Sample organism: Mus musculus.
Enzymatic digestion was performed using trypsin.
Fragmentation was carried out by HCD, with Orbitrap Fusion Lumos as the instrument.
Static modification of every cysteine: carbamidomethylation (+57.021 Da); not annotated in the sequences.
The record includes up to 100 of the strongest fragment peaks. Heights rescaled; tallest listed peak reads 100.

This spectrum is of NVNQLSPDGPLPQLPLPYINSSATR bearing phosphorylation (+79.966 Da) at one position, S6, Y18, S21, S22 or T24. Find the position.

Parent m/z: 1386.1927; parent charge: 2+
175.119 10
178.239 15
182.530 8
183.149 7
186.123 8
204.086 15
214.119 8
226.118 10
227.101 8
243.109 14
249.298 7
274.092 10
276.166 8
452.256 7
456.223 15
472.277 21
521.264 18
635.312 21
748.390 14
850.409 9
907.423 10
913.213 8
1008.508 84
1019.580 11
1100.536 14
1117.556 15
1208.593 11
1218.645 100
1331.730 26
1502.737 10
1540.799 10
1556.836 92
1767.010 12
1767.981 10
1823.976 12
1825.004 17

Ion(s) y9 at 1008.508, y11 at 1218.645 and y14 at 1556.836: match for S6, no match for Y18. Localization to S6 is in line with y9 at 1008.508, y11 at 1218.645 and y14 at 1556.836; localization to S21 is not. Agreement with y9 at 1008.508, y11 at 1218.645 and y14 at 1556.836 is found for S6 but not for S22. It sits on S6: NVNQLS[+79.9663]PDGPLPQLPLPYINSSATR.

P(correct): 99%
Peak assignments:
- 175.119: y1
- 276.166: y2
- 521.264: y5
- 635.312: y6
- 748.390: y7
- 1008.508: y9
- 1218.645: y11
- 1331.730: y12
- 1556.836: y14
- 1823.976: y17
- 214.119: b2
- 456.223: b4
- 850.409: b8-98
- 907.423: b9-98
- 1117.556: b11-98
- 186.123: a2
- 226.118: int(PQ)
- 243.109: int(NQ)